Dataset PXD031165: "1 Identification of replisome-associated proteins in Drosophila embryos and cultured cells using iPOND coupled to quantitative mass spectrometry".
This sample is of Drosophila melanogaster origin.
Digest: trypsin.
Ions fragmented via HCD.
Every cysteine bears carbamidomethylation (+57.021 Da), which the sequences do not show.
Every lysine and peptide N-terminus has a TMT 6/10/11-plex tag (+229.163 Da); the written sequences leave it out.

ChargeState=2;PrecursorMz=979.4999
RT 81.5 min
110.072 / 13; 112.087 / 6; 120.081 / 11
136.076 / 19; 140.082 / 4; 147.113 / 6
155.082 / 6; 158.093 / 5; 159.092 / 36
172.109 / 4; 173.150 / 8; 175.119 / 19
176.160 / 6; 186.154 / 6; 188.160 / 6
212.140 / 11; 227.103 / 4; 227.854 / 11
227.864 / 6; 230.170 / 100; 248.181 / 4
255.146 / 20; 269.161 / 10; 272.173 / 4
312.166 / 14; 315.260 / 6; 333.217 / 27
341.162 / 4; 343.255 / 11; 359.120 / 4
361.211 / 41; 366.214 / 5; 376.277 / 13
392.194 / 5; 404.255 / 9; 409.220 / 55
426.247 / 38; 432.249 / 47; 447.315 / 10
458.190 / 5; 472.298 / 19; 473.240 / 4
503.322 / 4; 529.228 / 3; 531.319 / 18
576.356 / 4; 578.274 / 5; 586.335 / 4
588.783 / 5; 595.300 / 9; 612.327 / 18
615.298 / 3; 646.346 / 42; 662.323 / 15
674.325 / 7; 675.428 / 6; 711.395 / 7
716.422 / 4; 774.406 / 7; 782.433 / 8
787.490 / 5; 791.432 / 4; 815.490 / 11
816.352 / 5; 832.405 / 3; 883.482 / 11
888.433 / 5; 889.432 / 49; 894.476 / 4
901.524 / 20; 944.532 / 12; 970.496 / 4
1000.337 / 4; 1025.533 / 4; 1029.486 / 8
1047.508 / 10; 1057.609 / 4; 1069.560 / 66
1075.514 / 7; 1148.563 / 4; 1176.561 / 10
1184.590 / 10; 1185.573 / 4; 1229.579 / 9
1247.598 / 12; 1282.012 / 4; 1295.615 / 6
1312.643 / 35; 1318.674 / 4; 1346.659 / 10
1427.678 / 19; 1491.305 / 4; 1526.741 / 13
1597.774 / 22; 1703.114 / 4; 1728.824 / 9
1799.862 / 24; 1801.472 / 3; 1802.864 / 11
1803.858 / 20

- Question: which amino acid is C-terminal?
  R, arginine.

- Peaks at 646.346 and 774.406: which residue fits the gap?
  Subtraction gives 128.060, which matches the residue mass of glutamine (Q) (128.059).

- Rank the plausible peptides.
  MAVDQDWTAVWPGPR (probable)

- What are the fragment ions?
  112.087,R-NH3 immonium
155.082,internal PG
158.093,y1-NH3
159.092,W immonium
175.119,y1
230.170,tag ion
255.146,y2-NH3
272.173,y2
312.166,y3-NH3
333.217,a1
341.162,internal WPG
359.120,internal DQD
361.211,b1
404.255,a2
409.220,y4-NH3
426.247,y4
432.249,b2
458.190,internal VDQD
503.322,a3
531.319,b3
595.300,y5-NH3
612.327,y5
646.346,b4
711.395,y6
774.406,b5
782.433,y7
883.482,y8
889.432,b6
970.496,prec-H2O++
1069.560,y9
1075.514,b7
1148.563,a8
1176.561,b8
1184.590,y10
1229.579,b9-H2O
1247.598,b9
1295.615,y11-NH3
1312.643,y11
1318.674,a10
1346.659,b10
1427.678,y12
1526.741,y13
1597.774,y14

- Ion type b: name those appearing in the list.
  b1, b2, b3, b4, b5, b6, b7, b8, b9 and b10.